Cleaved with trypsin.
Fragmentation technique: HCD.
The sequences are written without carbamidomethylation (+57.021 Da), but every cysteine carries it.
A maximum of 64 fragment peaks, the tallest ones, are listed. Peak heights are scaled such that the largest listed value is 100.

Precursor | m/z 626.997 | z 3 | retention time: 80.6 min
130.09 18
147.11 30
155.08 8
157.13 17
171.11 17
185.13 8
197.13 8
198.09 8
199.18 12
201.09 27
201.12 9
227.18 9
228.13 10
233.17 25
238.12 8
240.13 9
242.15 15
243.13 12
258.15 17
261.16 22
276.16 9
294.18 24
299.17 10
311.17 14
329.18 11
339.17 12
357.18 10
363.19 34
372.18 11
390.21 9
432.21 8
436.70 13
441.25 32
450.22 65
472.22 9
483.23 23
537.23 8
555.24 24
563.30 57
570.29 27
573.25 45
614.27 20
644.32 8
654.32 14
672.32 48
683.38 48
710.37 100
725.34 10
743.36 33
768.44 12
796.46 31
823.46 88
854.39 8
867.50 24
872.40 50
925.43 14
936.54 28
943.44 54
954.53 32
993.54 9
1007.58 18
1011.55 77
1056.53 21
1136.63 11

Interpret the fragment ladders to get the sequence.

The precursor m/z of 626.997 at charge 3+ translates to a neutral mass of 1877.969 Da.

Series: y; read from: C-terminus; start: water plus a proton (19.018):
y1 147.11: +128.09 = K
y2 276.16: +129.05 = E
y3 363.19: +87.03 = S
y4 450.22: +87.03 = S
y5 563.30: +113.08 = L/I
y6 710.37: +147.07 = F
y7 823.46: +113.09 = L/I
y8 936.54: +113.08 = L/I
y9 1007.58: +71.04 = A
y10 1136.63: +129.05 = E
Remainder from the last y ion to MH+: 742.35 = residues left unassigned

b series, N-terminal end first, starting from the mass of a proton (1.007):
b2 155.08: +154.07 = a gap consistent with G + P
b4 357.18: +202.10 = perhaps T + T
b6 573.25: +216.07 = a gap consistent with D + T, or E + S
b7 672.32: +99.07 = V
b8 743.36: +71.04 = A
b9 872.40: +129.04 = E
b10 943.44: +71.04 = A
b11 1056.53: +113.09 = L/I

Combined: [gap 154.07][gap 202.10][gap 216.07]VAEALLFLSSEK. These steps give only the mass of each gap. L stands for leucine or isoleucine, which have the same mass.

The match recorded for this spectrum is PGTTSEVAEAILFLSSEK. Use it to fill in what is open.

154.07: PG, 154.074 by calculation
202.10: TT, 202.095 by calculation
216.07: SE, 216.075 by calculation
Calculated mass 1877.962 Da; observed 1877.969 Da.

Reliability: confident, 99%
Marked peaks: 147.11 -> y1 | 276.16 -> y2 | 363.19 -> y3 | 450.22 -> y4 | 563.30 -> y5 | 710.37 -> y6 | 823.46 -> y7 | 936.54 -> y8 | 1007.58 -> y9 | 1136.63 -> y10 | 155.08 -> b2 | 357.18 -> b4 | 573.25 -> b6 | 672.32 -> b7 | 743.36 -> b8 | 872.40 -> b9 | 943.44 -> b10 | 1056.53 -> b11 | 130.09 -> y1-17 | 258.15 -> y2-18 | 432.21 -> y4-18 | 238.12 -> b3-18 | 339.17 -> b4-18 | 555.24 -> b6-18 | 654.32 -> b7-18 | 725.34 -> b8-18 | 854.39 -> b9-18 | 925.43 -> b10-18 | 228.13 -> a3 | 329.18 -> a4 | 157.13 -> internal AI-28 | 171.11 -> internal VA | 185.13 -> internal AI | 199.18 -> internal IL-28 | 201.09 -> internal AE | 201.12 -> internal LS | 227.18 -> internal IL | 233.17 -> internal LF-28 | 261.16 -> internal LF